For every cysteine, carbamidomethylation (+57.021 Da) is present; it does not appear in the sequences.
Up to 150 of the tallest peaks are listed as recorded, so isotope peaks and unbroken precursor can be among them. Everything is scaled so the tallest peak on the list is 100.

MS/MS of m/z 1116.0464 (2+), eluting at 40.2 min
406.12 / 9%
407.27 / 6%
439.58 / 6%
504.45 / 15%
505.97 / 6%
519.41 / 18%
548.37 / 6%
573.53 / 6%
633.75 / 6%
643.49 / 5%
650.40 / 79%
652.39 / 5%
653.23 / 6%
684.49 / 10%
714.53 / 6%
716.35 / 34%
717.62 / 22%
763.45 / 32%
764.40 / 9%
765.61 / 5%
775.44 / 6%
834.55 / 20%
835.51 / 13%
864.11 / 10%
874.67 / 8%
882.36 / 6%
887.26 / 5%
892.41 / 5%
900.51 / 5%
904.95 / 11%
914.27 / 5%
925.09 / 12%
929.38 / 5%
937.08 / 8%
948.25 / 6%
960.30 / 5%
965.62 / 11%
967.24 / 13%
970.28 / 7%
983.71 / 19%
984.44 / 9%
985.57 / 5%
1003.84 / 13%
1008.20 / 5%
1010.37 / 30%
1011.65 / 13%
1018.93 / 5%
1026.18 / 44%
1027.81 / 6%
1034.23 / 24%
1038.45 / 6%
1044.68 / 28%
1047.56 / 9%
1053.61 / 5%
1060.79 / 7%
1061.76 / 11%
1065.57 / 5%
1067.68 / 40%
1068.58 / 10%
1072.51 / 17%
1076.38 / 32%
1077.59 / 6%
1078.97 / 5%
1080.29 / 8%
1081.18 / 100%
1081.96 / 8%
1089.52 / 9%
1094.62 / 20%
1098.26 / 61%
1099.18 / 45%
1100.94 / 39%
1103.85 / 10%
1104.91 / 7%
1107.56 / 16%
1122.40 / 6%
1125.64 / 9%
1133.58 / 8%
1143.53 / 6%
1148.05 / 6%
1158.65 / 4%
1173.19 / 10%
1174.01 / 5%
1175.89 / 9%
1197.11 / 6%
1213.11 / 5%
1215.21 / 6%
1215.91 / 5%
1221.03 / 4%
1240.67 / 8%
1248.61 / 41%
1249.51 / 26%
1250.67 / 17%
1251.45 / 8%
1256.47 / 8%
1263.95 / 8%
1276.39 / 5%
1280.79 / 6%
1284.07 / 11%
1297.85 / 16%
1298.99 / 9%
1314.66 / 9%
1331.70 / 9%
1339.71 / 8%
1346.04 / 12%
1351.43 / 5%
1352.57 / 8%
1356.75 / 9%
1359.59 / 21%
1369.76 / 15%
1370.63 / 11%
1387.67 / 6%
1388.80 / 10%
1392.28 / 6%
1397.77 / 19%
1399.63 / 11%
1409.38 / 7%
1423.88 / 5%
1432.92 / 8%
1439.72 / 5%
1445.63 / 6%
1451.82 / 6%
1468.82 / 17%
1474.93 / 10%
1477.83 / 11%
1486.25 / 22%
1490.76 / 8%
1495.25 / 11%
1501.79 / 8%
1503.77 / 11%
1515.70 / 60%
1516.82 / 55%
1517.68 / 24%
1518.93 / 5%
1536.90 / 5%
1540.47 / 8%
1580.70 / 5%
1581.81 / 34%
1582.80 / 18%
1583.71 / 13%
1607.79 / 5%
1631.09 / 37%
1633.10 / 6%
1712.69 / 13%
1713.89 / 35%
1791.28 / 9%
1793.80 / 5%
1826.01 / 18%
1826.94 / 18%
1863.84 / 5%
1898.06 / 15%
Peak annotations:
y3 406.12
y4 519.41
y5 650.40
y6 763.45
y7 834.55
y10 1133.58
y11 1248.61
y14 1515.70
y15 1631.09
b6 716.35
b9 983.71
b13 1397.77
b14 1468.82
b15 1581.81
b16 1712.69
b17 1826.01
b9-H2O 965.62
y6 M+1 764.40
y7 M+1 835.51
y11 M+1 1249.51
y14 M+1 1516.82
b15 M+1 1582.80
b17 M+1 1826.94
Proposed peptide: VIIDCDPGIDDALAIMLACR (secure, 99%)
Calculated mass: 2230.0796 Da
Share of listed intensity explained: 29%
Order not shown by the fragments: V1-C5, P7-I9, D11-L13, A18-R20

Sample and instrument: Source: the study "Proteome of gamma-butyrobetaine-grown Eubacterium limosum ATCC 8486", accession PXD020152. Taxon: Eubacterium limosum. Conditions of this sample: strain: ATCC 8486; genome: CP019962.1; material: cells; treatment: gamma-butyrobetaine as growth substrate; dose: 50 mM; medium: defined anaerobic low salt medium. The digestion used trypsin. Which instrument? Orbitrap Fusion. The fragment scans are low resolution (about ±0.5 m/z).